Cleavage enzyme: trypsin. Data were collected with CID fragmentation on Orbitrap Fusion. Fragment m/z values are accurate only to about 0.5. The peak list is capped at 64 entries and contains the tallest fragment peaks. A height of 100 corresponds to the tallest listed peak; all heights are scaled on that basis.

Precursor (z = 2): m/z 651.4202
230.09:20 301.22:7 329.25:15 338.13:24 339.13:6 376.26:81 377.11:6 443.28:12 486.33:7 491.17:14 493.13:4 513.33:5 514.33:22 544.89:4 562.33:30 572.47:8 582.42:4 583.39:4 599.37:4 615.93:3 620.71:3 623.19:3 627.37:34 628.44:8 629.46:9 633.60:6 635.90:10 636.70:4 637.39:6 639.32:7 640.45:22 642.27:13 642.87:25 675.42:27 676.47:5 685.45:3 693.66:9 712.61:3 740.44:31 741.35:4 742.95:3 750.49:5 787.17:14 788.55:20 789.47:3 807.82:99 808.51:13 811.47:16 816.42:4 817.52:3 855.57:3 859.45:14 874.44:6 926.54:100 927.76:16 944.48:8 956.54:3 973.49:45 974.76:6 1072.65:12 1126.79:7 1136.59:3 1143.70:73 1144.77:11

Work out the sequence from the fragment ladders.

For precursor m/z 651.4202 and charge 2+: neutral mass 1300.826 Da.

y ions: C-terminus first, starting mass water plus a proton (19.018):
y1 376.26: +357.24 = K(+229.16)
y2 491.17: +114.91 = D
y3 562.33: +71.16 = A
y4 675.42: +113.09 = L/I
y5 788.55: +113.13 = L/I
y6 859.45: +70.90 = A
y7 973.49: +114.04 = N
Beyond the last y ion, up to the whole peptide (MH+): 328.34 = V with the terminal +229.16

b series read N-terminus first; origin at a proton (1.007):
b1 329.25: +328.24 = V with the terminal +229.16
b2 443.28: +114.03 = N
b3 514.33: +71.05 = A
b4 627.37: +113.04 = L/I
b5 740.44: +113.07 = L/I
b6 811.47: +71.03 = A
b7 926.54: +115.07 = D
Remainder from the last b ion to MH+ minus water: 357.28 = K(+229.16)

Sequence matched: [TMT6plex]-VNALLADK[TMT6plex] (theoretical mass 1300.812 Da). These steps cannot tell L from I.

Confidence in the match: confident, 99%
Fragment annotation: 301.22: a1, 329.25: b1, 338.13: y4²⁺, 376.26: y1, 377.11: y1 M+1, 443.28: b2, 486.33: a3, 491.17: y2, 514.33: b3, 562.33: y3, 599.37: a4, 627.37: b4, 628.44: b4 M+1, 642.27: parent-H2O²⁺, 675.42: y4, 676.47: y4 M+1, 740.44: b5, 741.35: b5 M+1, 788.55: y5, 789.47: y5 M+1, 811.47: b6, 859.45: y6, 926.54: b7, 956.54: y7-NH3, 973.49: y7